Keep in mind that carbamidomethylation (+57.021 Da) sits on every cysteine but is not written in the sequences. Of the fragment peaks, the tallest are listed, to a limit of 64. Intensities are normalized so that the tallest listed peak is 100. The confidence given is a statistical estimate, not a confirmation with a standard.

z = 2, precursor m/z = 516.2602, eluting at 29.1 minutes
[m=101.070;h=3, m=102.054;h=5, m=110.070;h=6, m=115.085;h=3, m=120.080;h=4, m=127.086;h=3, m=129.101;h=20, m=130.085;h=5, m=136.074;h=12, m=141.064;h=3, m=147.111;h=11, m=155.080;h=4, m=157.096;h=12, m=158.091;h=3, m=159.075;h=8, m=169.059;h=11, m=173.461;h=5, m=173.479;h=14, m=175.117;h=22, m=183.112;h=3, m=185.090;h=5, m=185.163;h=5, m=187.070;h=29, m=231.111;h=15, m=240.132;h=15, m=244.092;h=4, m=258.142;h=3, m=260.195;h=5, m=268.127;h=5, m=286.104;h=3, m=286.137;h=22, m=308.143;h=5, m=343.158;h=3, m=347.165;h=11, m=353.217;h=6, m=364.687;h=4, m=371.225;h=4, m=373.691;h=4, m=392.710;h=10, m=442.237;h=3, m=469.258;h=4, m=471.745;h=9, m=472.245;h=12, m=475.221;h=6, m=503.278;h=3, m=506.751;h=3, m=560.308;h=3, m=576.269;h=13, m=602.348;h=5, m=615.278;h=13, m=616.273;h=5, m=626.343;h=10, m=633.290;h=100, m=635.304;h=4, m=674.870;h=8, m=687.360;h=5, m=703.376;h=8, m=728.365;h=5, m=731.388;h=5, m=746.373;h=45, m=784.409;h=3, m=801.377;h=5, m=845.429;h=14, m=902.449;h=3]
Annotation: 175.12: y1+, 347.17: y3+, 475.22: y4+, 576.27: y5+, 633.29: y6+, 746.37: y7+, 373.69: y7++, 187.07: b2+, 286.14: b3+, 158.09: y1-NH3+, 615.28: y6-H2O+, 308.14: y6-H2O++, 728.37: y7-H2O+, 364.69: y7-H2O++, 169.06: b2-H2O+, 268.13: b3-H2O+, 102.05: a1+, 159.08: a2+, 258.14: a3+, 129.10: GV-CO internal, 157.10: GV internal, 371.23: VIGT internal, 101.07: imm Q
Proposed peptide: EGVIGTQGDR
Assignment confidence: almost certain
Mods: none
Elemental formula: C41H70N14O17
Monoisotopic mass: 1030.5043 Da
Bonds covered: 7 of 9
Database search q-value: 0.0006
Order not shown by the fragments: E1-G2, G8-D9
Looks chimeric with: SPNEVNEIK (2+), giving 147.11: y1+, 185.09: b2+, 260.20: y2+, 503.28: y4+, 602.35: y5+, 731.39: y6+, 845.43: y7+

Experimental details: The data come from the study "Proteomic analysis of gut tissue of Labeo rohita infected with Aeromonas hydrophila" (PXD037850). Sample from Labeo rohita. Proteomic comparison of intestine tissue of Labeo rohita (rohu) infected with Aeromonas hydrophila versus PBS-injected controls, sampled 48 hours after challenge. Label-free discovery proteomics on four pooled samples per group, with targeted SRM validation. Sample details: material: intestine tissue; treatment: vehicle (PBS injection); time: 48 hours post infection. Protease: trypsin. Fragmentation: HCD; instrument: Orbitrap Fusion.